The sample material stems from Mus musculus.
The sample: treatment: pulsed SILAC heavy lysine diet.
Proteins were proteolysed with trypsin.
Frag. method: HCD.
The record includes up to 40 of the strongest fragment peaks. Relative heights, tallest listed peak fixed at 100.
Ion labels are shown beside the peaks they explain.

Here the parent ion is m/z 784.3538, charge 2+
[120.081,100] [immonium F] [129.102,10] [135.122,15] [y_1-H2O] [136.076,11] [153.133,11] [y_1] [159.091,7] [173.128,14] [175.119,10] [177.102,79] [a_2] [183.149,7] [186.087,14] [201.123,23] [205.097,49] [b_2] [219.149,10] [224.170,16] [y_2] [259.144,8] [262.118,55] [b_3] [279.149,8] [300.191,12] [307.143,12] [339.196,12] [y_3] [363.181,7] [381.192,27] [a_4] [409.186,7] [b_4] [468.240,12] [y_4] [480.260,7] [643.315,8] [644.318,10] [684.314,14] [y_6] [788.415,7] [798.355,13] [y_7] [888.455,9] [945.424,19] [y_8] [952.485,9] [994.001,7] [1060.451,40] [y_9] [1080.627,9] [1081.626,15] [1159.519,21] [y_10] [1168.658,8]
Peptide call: GFGFVDFNSEEDAK(+6)
Reliability: 0.99
Alternative assignments: none found
Formula: C64[13C]6H96N16O25
Monoisotopic mass: 1566.6934 Da
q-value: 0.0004
Protein match: Nucleolin (Ncl, P09405)
Residues: 608-621
Protein's organism: Mus musculus
Measured neutral mass: 1566.693 Da
Residues whose order the peaks leave open: G1-F2, S9-E10